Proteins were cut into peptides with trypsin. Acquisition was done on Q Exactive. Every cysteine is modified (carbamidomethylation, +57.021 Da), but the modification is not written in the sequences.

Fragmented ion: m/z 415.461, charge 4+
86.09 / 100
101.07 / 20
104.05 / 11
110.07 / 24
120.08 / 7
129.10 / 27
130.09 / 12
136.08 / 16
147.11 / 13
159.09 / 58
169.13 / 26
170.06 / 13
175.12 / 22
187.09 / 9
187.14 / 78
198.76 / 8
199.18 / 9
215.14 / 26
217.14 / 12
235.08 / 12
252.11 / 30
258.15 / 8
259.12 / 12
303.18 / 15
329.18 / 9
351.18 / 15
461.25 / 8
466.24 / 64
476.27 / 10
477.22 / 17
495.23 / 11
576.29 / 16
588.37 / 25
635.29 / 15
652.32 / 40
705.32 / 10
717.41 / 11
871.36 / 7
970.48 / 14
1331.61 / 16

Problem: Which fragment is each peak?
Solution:
  147.11 y1
  461.25 y3
  705.32 y5
  970.48 y7
  1331.61 y10
  215.14 b2
  129.10 y1-18
  130.09 y1-17
  258.15 y2-17
  187.14 a2
  86.09 Imm-L/I
  101.07 Imm-Q
  104.05 Imm-M
  110.07 Imm-H
  159.09 Imm-W

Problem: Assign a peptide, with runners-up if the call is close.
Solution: TIIMTEHKEDWQK
Confidence: 0.99
Probably mixed in: NHVGSVWYQR/3 at m/z 415.88, with y1 175.12, b2 252.11, y2 303.18, b3 351.18, y3 466.24, b5 495.23, y4 652.32